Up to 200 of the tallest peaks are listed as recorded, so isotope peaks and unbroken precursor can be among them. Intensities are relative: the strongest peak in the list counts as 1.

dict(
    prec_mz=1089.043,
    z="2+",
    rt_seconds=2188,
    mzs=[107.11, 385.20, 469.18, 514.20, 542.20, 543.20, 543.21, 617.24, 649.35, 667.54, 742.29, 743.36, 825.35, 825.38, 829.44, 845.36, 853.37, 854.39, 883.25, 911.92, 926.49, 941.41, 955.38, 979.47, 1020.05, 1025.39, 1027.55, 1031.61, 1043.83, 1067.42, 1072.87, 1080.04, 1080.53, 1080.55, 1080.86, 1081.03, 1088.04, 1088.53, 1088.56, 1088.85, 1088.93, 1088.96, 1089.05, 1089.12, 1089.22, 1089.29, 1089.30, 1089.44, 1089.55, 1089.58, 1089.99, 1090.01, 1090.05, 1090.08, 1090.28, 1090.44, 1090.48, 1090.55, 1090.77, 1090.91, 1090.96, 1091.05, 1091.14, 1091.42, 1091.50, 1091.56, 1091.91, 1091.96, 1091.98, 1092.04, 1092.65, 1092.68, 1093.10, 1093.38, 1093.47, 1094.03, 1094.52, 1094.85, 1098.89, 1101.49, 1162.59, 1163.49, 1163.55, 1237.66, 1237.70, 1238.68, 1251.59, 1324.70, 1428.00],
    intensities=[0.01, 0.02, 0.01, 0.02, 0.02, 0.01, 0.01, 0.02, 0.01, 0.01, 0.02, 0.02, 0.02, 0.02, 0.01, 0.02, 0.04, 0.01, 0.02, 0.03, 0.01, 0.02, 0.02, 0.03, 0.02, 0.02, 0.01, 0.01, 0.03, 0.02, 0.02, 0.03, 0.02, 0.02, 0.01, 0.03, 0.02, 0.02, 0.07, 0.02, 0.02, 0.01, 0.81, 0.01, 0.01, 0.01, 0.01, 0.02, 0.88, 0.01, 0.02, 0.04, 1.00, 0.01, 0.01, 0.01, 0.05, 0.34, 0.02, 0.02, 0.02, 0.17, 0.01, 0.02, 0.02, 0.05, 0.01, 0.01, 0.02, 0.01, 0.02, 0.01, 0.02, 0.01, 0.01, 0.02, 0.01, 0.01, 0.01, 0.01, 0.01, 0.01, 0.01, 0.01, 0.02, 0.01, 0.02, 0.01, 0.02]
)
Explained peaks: y8 at 829.44 | y9 at 926.49 | y10 at 1027.55 | y12 at 1237.70 | y13 at 1324.70 | b5 at 542.20 | b8 at 853.37 | b12 at 1251.59 | a5 at 514.20 | a8 at 825.38 | p-18(2+) at 1080.04 | p(2+) at 1089.05 | b5 13C at 543.21 | p-18(2+) 13C at 1080.53 | p-18(2+) 13C2 at 1081.03
Peptide call: MGSHEPTISPLTPVSVSPANR [0.90]
Chemical formula: C93H153N27O31S
Calculated mass: 2176.0947 Da
Cleavages seen: 6 of 20
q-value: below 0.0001
Precursor neutral mass: 2176.071 Da

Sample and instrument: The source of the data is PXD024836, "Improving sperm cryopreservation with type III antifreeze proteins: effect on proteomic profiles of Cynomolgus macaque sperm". Recorded for this sample: organism: Macaca fascicularis; material: sperm. Proteolytic enzyme: trypsin. Measurements were performed with timsTOF Pro as the instrument.